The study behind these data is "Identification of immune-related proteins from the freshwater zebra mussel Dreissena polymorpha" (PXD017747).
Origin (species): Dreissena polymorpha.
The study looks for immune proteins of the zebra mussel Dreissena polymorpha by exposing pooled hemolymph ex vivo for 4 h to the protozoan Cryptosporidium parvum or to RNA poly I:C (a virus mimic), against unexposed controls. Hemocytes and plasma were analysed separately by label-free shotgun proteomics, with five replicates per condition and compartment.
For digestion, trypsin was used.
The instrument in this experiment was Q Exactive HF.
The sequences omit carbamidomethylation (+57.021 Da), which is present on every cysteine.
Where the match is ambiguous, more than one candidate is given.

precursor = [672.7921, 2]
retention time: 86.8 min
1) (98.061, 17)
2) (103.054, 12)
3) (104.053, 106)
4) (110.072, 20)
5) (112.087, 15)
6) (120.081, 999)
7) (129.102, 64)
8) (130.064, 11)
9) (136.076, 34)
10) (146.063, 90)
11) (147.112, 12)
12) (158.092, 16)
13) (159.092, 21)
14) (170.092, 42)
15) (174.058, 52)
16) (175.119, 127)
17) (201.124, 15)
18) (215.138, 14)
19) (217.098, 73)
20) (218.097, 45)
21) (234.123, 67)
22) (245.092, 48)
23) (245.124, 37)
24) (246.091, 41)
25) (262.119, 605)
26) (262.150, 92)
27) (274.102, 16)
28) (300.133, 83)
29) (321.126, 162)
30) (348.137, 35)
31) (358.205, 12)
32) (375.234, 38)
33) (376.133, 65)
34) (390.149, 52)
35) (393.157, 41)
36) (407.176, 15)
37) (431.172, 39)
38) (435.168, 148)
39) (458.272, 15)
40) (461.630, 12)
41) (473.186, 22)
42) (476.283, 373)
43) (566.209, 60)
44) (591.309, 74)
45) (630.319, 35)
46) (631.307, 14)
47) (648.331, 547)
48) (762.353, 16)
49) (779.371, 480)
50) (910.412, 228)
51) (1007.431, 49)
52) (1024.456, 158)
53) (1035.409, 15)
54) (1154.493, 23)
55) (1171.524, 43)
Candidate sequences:
#1 (+42.01)-MFNMMGDTLSR (confident, 99%)
Mods: acetylation on the N-terminus; Chemical formula: C55H89N15O18S3; Monoisotopic mass: 1343.5672 Da; Error: +1.8 ppm; Matched intensity: 88%; Backbone bonds with an ion: 10 of 10; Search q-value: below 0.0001; Taxon: Dreissena polymorpha
Assigned peaks: {"Imm-F": 120.081, "int FN": 262.119, "y6": 648.331, "y7": 779.371, "y4": 476.283, "y8": 910.412, "b2": 321.126, "y9": 1024.456, "b3": 435.168, "y1": 175.119, "Imm-M": 104.053, "y2": 262.150, "a1": 146.063, "y5": 591.309, "int FN-28": 234.123, "b4": 566.209, "b1": 174.058, "y9-17": 1007.431, "int NM-28": 218.097, "y10": 1171.524, "int NM": 246.091, "int FNM": 393.157, "y3": 375.234, "y2-17": 245.124, "y6-18": 630.319, "y10-17": 1154.493, "int GDT": 274.102, "y1-17": 158.092, "Imm-R-17": 112.087, "int LS": 201.124, "a3": 407.176, "y4-18": 458.272, "y6-17": 631.307, "int TL": 215.138, "y3-17": 358.205}